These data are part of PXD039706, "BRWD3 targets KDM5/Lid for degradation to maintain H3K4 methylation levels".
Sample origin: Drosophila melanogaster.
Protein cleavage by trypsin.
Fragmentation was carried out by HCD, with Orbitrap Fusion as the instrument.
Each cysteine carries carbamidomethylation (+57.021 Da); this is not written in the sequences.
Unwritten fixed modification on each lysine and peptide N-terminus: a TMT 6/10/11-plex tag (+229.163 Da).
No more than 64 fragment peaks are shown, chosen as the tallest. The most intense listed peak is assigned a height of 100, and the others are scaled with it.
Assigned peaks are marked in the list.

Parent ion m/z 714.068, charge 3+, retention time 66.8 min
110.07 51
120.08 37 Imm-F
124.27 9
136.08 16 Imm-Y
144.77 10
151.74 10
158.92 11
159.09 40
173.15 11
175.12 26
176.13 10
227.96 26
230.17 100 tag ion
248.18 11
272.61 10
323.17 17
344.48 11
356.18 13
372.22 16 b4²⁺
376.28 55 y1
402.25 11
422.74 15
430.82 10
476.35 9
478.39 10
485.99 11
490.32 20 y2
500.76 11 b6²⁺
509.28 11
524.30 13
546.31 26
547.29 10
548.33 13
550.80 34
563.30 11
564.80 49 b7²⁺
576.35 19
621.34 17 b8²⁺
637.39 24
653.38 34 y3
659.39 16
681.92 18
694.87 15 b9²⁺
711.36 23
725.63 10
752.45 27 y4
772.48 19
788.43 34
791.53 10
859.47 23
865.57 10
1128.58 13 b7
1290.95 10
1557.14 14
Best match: LREDEQQLFVYNK, firm
Mods: only the fixed ones
Molecular formula: C91[13C]8H156N22[15N]2O28
Calculated mass: 2139.1730 Da
Bonds covered: 8 of 12
Source protein: Actin-related protein 5 (Arp5, Q9VEC3)
Neutral mass: 2139.182 Da
Order taken from the database: L1-D4, E5-Q6